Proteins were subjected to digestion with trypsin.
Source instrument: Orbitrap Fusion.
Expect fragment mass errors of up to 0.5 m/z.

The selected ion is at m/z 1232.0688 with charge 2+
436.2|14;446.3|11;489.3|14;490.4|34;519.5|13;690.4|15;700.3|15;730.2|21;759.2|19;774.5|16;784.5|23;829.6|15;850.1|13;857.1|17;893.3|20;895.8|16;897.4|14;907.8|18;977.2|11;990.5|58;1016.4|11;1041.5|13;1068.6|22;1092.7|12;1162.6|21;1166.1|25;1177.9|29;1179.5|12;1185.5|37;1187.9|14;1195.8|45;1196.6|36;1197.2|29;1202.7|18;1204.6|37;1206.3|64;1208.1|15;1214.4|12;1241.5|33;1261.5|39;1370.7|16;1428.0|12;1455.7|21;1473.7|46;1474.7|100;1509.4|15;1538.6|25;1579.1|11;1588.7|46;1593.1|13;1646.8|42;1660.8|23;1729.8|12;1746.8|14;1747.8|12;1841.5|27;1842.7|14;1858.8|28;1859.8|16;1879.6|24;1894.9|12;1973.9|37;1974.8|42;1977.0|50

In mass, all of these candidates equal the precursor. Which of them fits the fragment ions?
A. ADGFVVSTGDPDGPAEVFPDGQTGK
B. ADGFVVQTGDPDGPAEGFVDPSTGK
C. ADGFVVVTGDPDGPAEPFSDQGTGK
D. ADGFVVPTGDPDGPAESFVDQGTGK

B, i.e. ADGFVVQTGDPDGPAEGFVDPSTGK. Matches among the b and y ions: 4 for A, 16 for B, 4 for C and 4 for D.

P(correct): 0.99
Assigned peaks: 990.5 (b10), 1473.7 (y15), 1588.7 (y16), 1261.5 (y13), 1204.6 (y12), 1973.9 (y20), 1185.5 (b12-NH3), 490.4 (b5), 1241.5 (b13-H2O), 1538.6 (b16-H2O), 1455.7 (y15-H2O), 1859.8 (b19), 700.3 (b7-NH3), 489.3 (y5), 1746.8 (y18), 1729.8 (y18-NH3), 1747.8 (y18+i)